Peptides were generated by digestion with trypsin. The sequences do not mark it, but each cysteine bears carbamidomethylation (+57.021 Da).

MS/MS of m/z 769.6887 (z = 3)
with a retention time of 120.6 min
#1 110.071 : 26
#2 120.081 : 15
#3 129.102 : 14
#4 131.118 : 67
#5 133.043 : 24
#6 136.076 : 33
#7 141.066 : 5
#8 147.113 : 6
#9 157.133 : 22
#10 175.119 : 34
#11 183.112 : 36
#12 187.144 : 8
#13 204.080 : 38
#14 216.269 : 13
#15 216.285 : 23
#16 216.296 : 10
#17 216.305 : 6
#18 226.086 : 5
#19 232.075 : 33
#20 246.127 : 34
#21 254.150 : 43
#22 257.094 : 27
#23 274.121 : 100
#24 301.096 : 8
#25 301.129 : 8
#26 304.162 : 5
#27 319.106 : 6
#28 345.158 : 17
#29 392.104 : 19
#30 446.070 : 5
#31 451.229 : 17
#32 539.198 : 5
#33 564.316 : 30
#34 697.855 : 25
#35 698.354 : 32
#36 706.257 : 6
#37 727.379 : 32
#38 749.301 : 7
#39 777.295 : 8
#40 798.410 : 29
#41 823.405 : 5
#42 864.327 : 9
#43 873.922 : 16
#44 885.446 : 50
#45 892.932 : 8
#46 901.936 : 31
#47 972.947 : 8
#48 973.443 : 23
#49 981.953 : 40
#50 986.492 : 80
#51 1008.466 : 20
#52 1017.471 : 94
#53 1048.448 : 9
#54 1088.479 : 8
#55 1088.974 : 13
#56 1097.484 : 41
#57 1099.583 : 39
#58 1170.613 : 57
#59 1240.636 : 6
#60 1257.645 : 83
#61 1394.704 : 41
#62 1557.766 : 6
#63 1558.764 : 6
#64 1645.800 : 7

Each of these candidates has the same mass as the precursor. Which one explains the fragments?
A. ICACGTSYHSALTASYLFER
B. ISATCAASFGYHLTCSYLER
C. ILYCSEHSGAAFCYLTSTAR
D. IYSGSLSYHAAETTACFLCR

Choice A, ICACGTSYHSALTASYLFER.

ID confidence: 0.98
Peak identities: {"y1+": 175.119, "y2+": 304.162, "y3+": 451.229, "y4+": 564.316, "y5+": 727.379, "y7+": 885.446, "y8+": 986.492, "y9+": 1099.583, "y10+": 1170.613, "y11+": 1257.645, "y12+": 1394.704, "y12++": 697.855, "y13+": 1557.766, "y16++": 901.936, "y17++": 981.953, "y18++": 1017.471, "y19++": 1097.484, "b2+": 274.121, "b3+": 345.158, "y16-H2O++": 892.932, "y17-H2O++": 972.947, "y17-NH3++": 973.443, "y18-H2O++": 1008.466, "y19-H2O++": 1088.479, "y19-NH3++": 1088.974, "a2+": 246.127, "int(CA-CO)": 204.080, "int(CA)": 232.075, "int(CGT-H2O)": 301.096, "int(YH)": 301.129, "int(CGT)": 319.106, "int(CAC)": 392.104, "imm H": 110.071, "imm F": 120.081, "imm C(cam)": 133.043, "imm Y": 136.076, "y12++ isotope": 698.354, "y13+ isotope": 1558.764}